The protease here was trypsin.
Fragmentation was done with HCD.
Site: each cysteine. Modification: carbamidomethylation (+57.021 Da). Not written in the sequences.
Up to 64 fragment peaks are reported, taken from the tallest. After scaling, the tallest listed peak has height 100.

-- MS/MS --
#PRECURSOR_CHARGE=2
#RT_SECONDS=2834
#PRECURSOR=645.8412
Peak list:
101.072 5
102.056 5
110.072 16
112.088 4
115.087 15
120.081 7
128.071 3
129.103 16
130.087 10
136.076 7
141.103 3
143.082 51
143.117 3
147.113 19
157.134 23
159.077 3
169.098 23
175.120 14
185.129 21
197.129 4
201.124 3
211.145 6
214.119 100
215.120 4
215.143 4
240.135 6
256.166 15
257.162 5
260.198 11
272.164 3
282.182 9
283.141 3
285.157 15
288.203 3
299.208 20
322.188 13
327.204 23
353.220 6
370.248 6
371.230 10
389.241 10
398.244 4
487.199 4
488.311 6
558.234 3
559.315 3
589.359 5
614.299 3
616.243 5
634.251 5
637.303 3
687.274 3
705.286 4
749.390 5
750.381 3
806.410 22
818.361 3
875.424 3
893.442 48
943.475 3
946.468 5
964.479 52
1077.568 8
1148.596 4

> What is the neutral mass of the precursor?
1289.668 Da, from (m/z − 1.00728) × 2.

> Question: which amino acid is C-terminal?
K, lysine.

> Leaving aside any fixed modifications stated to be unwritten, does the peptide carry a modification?
No, there is none to report.

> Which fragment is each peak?
147.113: y1 | 260.198: y2 | 389.241: y3 | 488.311: y4 | 589.359: y5 | 749.390: y6 | 806.410: y7 | 893.442: y8 | 964.479: y9 | 1077.568: y10 | 1148.596: y11 | 143.082: b2 | 214.119: b3 | 327.204: b4 | 398.244: b5 | 129.103: y1-18 | 130.087: y1-17 | 371.230: y3-18 | 875.424: y8-18 | 946.468: y9-18 | 115.087: a2 | 299.208: a4 | 370.248: a5 | 157.134: internal-AL-28 | 159.077: internal-AS | 185.129: internal-AL | 201.124: internal-TV | 256.166: internal-AAL | 102.056: imm E | 215.120: b3 isotope

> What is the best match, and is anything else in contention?
AAALASGCTVEIK
How sure: firm
Other candidates: none close

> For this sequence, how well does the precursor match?
The expected m/z is 645.8397, making the error +2.3 ppm.

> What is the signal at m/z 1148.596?
The peak at m/z 1148.596 belongs to y11, i.e. the last 11 residues (ALASGCTVEIK), charge 1+.

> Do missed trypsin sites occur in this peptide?
None were missed.

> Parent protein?
Xaa-Arg dipeptidase (PM20D2, Q8IYS1), residues 296 to 308.